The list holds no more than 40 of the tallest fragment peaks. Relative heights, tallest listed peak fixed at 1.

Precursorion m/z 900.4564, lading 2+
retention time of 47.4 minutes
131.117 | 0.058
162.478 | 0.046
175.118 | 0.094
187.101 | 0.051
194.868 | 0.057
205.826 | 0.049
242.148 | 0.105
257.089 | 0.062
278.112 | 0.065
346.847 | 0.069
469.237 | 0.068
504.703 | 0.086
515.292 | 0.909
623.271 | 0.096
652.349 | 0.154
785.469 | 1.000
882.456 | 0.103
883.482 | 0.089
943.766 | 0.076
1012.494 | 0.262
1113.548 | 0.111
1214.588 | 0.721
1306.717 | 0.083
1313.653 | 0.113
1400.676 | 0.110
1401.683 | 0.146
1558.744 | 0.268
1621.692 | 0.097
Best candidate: LQGTSVTTSC(cam)LHPGSVR
Assignment confidence: confident, 99%
Mods: carbamidomethylation on C10
Chemical formula: C74H126N24O26S
Theoretical neutral mass: 1798.8996 Da
Mass error: -0.7 ppm
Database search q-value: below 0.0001
Observed mass: 1798.898 Da
Order not fixed by the main ion series: L1-Q2, G3-T4, S9-L11, P13-V16
Peak assignments:
mz,ion
175.118,y1
242.148,b2
469.237,b5-H2O
515.292,y5
652.349,y6
1012.494,y9
1113.548,y10
1214.588,y11
1313.653,y12
1400.676,y13
1401.683,y13 isotope
1558.744,y15

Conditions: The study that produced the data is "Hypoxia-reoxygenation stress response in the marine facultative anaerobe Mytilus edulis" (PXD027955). The sample material stems from Mytilus edulis. The enzyme used for digestion was trypsin. Data were collected on Q Exactive.